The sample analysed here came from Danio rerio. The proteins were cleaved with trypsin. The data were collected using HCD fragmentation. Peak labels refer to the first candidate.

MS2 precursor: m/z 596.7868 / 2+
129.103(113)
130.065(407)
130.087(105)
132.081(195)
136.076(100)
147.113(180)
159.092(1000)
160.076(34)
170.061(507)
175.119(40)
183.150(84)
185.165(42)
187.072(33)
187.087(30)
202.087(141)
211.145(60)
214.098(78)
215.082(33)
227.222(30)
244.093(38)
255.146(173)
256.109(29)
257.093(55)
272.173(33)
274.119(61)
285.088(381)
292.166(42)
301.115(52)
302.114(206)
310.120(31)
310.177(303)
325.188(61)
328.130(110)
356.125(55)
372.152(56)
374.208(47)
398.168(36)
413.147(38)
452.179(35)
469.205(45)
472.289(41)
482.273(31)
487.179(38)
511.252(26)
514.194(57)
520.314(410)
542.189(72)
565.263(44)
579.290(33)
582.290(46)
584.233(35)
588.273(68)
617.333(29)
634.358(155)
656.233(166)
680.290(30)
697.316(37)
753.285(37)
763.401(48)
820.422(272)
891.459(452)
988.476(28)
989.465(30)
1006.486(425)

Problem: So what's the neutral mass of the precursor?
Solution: Mass (neutral) 1191.559 Da, computed as (m/z − 1.00728) × 2.

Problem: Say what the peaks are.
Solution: 147.113 = y1 +K | 310.177 = y2 +Y | 520.314 = y4 +PI | 634.358 = y5 +N | 763.401 = y6 +E | 820.422 = y7 +G | 891.459 = y8 +A | 1006.486 = y9 +D | 302.114 = b2 +WD | 129.103 = y1-H2O | 130.087 = y1-NH3 | 292.166 = y2-H2O | 617.333 = y5-NH3 | 988.476 = y9-H2O | 989.465 = y9-NH3 | 656.233 = b6-NH3 | 753.285 = b7-NH3 | 274.119 = a2 | 588.273 = parent-NH3 2+ | 183.150 = int(PI-CO) | 187.072 = int(DA) | 211.145 = int(PI) | 244.093 = int(EN) | 301.115 = int(GEN) | 325.188 = int(NPI) | 372.152 = int(AGEN) | 374.208 = int(PIY) | 398.168 = int(GENP) | 136.076 = imm. Y | 159.092 = imm. W

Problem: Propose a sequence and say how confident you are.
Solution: WDAGENPIYK
Reliability: 0.99

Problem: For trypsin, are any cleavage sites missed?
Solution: No missed sites.

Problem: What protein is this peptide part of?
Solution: Integrin beta (itgb1b, Q3YAA0), residues 772 to 781.